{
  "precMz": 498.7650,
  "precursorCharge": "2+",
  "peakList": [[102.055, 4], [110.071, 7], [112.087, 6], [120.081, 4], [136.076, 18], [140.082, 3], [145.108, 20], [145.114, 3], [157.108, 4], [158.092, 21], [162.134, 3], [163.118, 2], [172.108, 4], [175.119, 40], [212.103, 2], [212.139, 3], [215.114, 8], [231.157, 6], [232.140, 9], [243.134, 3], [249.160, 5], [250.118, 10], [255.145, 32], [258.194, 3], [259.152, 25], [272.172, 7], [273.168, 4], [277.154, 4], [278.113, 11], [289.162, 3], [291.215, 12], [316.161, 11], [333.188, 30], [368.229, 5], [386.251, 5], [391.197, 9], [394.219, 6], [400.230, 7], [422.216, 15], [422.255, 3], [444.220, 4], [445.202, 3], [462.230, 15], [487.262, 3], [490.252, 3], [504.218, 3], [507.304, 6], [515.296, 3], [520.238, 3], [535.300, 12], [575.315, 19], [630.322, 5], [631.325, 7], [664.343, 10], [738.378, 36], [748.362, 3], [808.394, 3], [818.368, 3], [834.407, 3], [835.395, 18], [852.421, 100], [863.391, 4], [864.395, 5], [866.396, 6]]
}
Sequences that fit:
1. [iTRAQ4plex]-NYLETGR (0.99)
Mods: an iTRAQ 4-plex tag on the N-terminus
Molecular formula: C40[13C]3H69N12[15N]O14
Monoisotopic mass: 995.5158 Da
Mass error: -0.3 ppm
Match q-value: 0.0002
From protein: Adenosine 3'-phospho 5'-phosphosulfate transporter 1 (Slc35b2, Q91ZN5)
Residues: 64-70
Organism: Mus musculus
Measured neutral mass: 995.515 Da
What each peak is: imm. E (102.055), imm. R-NH3 (112.087), imm. Y (136.076), whole tag (145.108), y1-H2O (157.108), y1-NH3 (158.092), y1 (175.119), y2-NH3 (215.114), a1 (231.157), y2 (232.140), LE internal (243.134), YL-CO internal (249.160), b1 (259.152), YL internal (277.154), y3-NH3 (316.161), y3 (333.188), a2 (394.219), b2 (422.216), y4-H2O (444.220), y4-NH3 (445.202), y4 (462.230), prec-NH3 2+ (490.252), a3 (507.304), b3 (535.300), y5 (575.315), b4 (664.343), y6 (738.378), b5-NH3 (748.362)

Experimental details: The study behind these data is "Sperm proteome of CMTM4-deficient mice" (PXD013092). Sample organism: Mus musculus. Conditions of this sample: material: sperm; itraq mix: Cmtm4 knockout and wild type. The digestion used trypsin. Data acquired on Q Exactive.